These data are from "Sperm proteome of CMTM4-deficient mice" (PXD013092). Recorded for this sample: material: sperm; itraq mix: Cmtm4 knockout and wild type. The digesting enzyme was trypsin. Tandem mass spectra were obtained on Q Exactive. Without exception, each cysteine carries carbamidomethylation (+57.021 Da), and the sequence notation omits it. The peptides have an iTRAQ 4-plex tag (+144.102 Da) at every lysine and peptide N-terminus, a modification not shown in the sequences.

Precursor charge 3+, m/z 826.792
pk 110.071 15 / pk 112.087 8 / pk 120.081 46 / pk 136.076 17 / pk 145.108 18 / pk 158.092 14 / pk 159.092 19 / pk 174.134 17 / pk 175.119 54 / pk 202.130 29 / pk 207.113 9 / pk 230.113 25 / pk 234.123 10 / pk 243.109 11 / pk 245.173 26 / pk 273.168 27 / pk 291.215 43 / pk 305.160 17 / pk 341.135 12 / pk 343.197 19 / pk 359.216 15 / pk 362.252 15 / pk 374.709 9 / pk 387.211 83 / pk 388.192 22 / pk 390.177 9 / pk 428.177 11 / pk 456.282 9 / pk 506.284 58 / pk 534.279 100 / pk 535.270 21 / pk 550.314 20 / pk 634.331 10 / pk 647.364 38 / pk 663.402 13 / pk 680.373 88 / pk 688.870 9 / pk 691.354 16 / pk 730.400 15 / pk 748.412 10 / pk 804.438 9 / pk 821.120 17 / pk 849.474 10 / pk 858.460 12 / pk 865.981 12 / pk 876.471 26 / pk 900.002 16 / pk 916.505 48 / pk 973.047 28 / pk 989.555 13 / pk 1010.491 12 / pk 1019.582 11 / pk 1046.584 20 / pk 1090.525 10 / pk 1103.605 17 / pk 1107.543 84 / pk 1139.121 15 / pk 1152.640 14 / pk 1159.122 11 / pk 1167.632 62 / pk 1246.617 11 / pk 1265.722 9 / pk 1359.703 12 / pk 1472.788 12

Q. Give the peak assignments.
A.
175.119: y1+ +R
680.373: y6+
1010.491: y10+
1107.543: y11+ +P
688.870: y13++ +LR
865.981: y16++ +QIL
916.505: y17++ +T
973.047: y18++ +I
1046.584: y19++ +F
1103.605: y20++ +N
1139.121: y21++ +A
202.130: b1+ +G
273.168: b2+ +A
387.211: b3+ +N
534.279: b4+ +F
647.364: b5+ +I
748.412: b6+ +T
876.471: b7+ +Q
989.555: b8+ +I
900.002: b16++
158.092: y1-NH3+
305.160: y2-NH3+
1090.525: y11-NH3+
1246.617: y12-NH3+
1359.703: y13-NH3+
1472.788: y14-NH3+
730.400: b6-H2O+
858.460: b7-H2O+
174.134: a1+
245.173: a2+
359.216: a3+
506.284: a4+
821.120: parent-NH3+++
230.113: internal TQ
343.197: internal ITQ
428.177: internal PGASD
456.282: internal ITQI
112.087: imm R-NH3
120.081: imm F
145.108: cleaved tag

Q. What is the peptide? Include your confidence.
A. GANFITQILLRPGASDLTGSFR
Conf.: 99%